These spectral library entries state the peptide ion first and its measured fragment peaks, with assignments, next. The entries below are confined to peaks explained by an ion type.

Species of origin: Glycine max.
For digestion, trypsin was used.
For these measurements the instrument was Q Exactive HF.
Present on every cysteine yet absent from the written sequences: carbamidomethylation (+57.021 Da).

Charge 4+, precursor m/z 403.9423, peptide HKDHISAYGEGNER
112.087(3) <immonium R-NH3>
131.081(4) <internal SA-CO>
136.076(100) <immonium Y>
141.066(5) <internal SA-H2O>
158.092(6) <y(1)-NH3>
159.076(8) <internal SA>
169.061(5) <internal GE-H2O>
172.072(6) <internal GN>
175.119(32) <y(1)>
187.071(12) <internal GE>
201.123(3) <internal IS>
226.082(4) <internal NE-H2O>
244.092(3) <internal NE>
251.150(3) <internal HI>
253.092(5) <internal DH>
266.161(3) <b(2)>
283.103(6) <internal EGN-H2O>
286.151(12) <y(2)-H2O>
287.132(5) <y(2)-NH3>
301.115(2) <internal EGN>
304.161(29) <y(2)>
316.169(3) <b(5)(2+)>
350.680(3) <b(6)-H2O(2+)>
359.684(9) <b(6)(2+)>
363.175(5) <b(3)-H2O>
386.198(11) <b(7)-H2O(2+)>
395.204(34) <b(7)(2+)>
401.177(13) <y(3)-NH3>
418.204(25) <y(3)>
458.198(17) <y(4)-NH3>
467.730(3) <b(8)-H2O(2+)>
475.226(96) <y(4)>
476.735(4) <b(8)(2+)>
490.254(4) <a(4)>
496.242(3) <b(9)-H2O(2+)>
505.246(10) <b(9)(2+)>
518.247(6) <b(4)>
586.256(18) <y(5)-H2O>
603.337(3) <a(5)>
604.266(10) <y(5)>
631.329(3) <b(5)>
643.277(9) <y(6)-H2O>
661.286(8) <y(6)>
771.388(3) <b(7)-H2O>
789.401(4) <b(7)>
Reliability: almost certain, 99%